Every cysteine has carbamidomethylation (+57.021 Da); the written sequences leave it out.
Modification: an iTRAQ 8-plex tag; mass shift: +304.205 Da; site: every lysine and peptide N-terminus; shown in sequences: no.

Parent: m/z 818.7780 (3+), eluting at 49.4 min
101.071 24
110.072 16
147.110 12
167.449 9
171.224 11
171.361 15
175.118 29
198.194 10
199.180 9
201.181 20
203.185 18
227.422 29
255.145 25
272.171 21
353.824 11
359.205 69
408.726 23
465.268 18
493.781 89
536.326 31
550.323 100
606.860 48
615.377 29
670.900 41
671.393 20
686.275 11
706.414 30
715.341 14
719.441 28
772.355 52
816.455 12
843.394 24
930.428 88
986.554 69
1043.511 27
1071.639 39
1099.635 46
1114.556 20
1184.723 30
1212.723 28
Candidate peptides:
#1 RPEELGLLQALSAGSGPDSPR (99%)
Monoisotopic mass: 2453.3181 Da
Error: -2.4 ppm
Matched intensity: 78%
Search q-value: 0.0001
Residues the ladder does not order: R1-E4, S15-D18
Peaks accounted for: 175.118: y_1, 272.171: y_2, 359.205: y_3, 715.341: y_7, 772.355: y_8, 843.394: y_9, 930.428: y_10, 1043.511: y_11, 1114.556: y_12, 816.455: b_4, 408.726: b_4(2+), 465.268: b_5(2+), 986.554: b_6, 493.781: b_6(2+), 1099.635: b_7, 550.323: b_7(2+), 1212.723: b_8, 606.860: b_8(2+), 670.900: b_9(2+), 706.414: b_10(2+), 255.145: y_2-NH3, 1071.639: a_7, 1184.723: a_8, 101.071: Imm-Q

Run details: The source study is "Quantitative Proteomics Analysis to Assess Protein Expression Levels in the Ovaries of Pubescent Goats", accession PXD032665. Source organism: Capra hircus. The sample: strain: Anhui white goat; material: ovary; itraq mix: prepubertal and pubertal ovaries. The peptides result from digestion with trypsin. The instrument in this experiment was Q Exactive HF.